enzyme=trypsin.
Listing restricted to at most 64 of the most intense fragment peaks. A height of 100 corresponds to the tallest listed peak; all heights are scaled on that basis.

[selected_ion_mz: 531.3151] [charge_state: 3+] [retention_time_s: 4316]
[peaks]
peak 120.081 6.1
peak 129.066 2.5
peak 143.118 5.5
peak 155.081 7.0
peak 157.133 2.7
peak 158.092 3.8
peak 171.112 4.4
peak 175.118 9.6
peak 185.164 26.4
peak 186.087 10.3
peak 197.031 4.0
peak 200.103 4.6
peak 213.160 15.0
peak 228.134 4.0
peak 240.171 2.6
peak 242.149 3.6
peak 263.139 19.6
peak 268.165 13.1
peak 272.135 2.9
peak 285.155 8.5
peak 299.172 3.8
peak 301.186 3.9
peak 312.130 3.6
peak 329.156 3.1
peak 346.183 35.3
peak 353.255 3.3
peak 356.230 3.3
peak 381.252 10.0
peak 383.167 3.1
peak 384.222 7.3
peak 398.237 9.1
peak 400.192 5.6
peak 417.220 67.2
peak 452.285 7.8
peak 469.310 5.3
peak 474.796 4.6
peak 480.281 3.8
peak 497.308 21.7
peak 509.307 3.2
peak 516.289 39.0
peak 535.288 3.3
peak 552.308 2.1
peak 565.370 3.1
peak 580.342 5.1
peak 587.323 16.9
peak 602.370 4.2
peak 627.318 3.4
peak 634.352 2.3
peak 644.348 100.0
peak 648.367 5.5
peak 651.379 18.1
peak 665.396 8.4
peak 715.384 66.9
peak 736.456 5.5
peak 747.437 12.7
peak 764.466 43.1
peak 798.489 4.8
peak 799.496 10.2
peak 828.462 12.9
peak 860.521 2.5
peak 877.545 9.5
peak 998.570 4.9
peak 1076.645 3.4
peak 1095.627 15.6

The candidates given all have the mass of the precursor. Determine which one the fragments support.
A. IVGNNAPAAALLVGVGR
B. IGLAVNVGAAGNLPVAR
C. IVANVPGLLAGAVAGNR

The answer is C.

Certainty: 0.99
What each peak is:
y7	644.348
y4	417.220
y8	715.384
b8	764.466
y5	516.289
y3	346.183
a2	185.164
b5	497.308
b7	651.379
y6	587.323
y12	1095.627
b2	213.160
int PGL	268.165
y9	828.462
b8-NH3	747.437
int AN	186.087
int PGLL	381.252
y1	175.118
b9	877.545
b4	398.237
int VAN	285.155
int PGLLA	452.285
int VANV	384.222
int PG	155.081
y4-NH3	400.192
int VA-CO	143.118
a5	469.310
y11	998.570
int AGA	200.103
int VA	171.112
int GAV	228.134
y1-NH3	158.092
int AGAV	299.172
b5-NH3	480.281
int LAG	242.149
y7-NH3	627.318
b12	1076.645
int PGLLAG	509.307
y3-NH3	329.156
y2-NH3	272.135
b9-NH3	860.521
int AG	129.066
b7-NH3	634.352